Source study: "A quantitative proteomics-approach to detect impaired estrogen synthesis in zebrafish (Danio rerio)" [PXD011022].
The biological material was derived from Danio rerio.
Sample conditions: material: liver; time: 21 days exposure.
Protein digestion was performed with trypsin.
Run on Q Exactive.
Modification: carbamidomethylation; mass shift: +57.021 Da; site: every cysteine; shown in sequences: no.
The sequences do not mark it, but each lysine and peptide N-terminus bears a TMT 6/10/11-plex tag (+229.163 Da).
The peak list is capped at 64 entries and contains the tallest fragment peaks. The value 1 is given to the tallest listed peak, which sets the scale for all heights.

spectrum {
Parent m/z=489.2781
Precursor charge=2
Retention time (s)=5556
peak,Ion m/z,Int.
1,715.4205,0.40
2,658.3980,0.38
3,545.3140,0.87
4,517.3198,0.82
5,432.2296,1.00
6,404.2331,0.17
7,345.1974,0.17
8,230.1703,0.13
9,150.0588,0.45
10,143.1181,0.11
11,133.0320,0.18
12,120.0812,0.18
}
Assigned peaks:
- y1+ +M, 150.0588
- b1+ +D, 345.1974
- b2+ +S, 432.2296
- b3+ +I, 545.3140
- b4+ +L, 658.3980
- b5+ +G, 715.4205
- a2+, 404.2331
- a3+, 517.3198
- cleaved tag, 230.1703
Suggested sequence: DSILGLM, near certain
Elemental formula: C40[13C]4H77N8[15N]O13S
Mass error: -5.1 ppm
Backbone bonds with an ion: 6 of 6
Neutral mass: 976.542 Da
Peptide ends: one end was not made by the enzyme
Stretches of unproven order: none